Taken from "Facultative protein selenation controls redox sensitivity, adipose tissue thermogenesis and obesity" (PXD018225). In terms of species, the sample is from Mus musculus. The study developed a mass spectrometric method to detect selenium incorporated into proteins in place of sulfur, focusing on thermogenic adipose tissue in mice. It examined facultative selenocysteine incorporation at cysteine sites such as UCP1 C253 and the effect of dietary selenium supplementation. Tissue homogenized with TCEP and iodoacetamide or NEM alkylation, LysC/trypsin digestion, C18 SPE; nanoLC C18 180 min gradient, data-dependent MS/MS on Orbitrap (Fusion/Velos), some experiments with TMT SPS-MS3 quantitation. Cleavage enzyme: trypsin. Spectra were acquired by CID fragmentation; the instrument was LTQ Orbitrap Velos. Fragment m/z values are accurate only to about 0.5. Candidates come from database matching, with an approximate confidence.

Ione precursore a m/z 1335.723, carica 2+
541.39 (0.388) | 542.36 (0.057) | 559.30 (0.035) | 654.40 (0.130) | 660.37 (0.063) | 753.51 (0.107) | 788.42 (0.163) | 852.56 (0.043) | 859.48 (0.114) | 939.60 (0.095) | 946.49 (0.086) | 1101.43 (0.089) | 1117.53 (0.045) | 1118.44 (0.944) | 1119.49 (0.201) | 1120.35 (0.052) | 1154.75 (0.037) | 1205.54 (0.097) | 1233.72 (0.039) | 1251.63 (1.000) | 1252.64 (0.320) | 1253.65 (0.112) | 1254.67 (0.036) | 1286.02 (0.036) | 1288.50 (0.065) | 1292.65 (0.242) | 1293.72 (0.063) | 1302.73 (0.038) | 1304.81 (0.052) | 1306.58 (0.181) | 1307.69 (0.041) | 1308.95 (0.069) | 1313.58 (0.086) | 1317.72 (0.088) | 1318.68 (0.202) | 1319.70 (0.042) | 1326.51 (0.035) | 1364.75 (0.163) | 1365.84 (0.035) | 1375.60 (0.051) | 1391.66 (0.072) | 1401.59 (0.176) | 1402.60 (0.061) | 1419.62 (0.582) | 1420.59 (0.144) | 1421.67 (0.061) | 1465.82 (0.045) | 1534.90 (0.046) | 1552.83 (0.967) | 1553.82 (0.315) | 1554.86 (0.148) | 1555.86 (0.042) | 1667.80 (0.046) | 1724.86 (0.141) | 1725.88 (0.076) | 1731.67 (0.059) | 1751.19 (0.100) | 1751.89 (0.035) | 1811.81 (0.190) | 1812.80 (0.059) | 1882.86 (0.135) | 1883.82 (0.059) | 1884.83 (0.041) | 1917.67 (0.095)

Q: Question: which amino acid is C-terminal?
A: The residue is arginine (R).

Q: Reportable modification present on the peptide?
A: Yes, it carries a TMT 6/10/11-plex tag on the N-terminus.

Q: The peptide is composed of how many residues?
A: The peptide is 25 residues long.

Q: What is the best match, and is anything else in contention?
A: [TMT6plex]-AGNSTQASGDSTLPSQSVVIPGVLR
P(correct): 99%

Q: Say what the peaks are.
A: 541.39 (y5+), 559.30 (b4+), 654.40 (y6+), 660.37 (b5+), 753.51 (y7+), 788.42 (b6+), 852.56 (y8+), 859.48 (b7+), 939.60 (y9+), 946.49 (b8+), 1101.43 (b10-NH3+), 1118.44 (b10+), 1119.49 (b10+ iso1), 1154.75 (y11+), 1205.54 (b11+), 1233.72 (y12-H2O+), 1251.63 (y12+), 1252.64 (y12+ iso1), 1288.50 (b12-H2O+), 1306.58 (b12+), 1307.69 (b12+ iso1), 1364.75 (y13+), 1365.84 (y13+ iso1), 1391.66 (a13+), 1401.59 (b13-H2O+), 1419.62 (b13+), 1420.59 (b13+ iso1), 1465.82 (y14+), 1534.90 (y15-H2O+), 1552.83 (y15+), 1553.82 (y15+ iso1), 1667.80 (y16+), 1724.86 (y17+), 1725.88 (y17+ iso1), 1731.67 (b16+), 1811.81 (y18+), 1812.80 (y18+ iso1), 1882.86 (y19+), 1883.82 (y19+ iso1)

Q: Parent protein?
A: KICSTOR complex protein SZT2 (Szt2, A2A9C3), residues 1087 to 1111.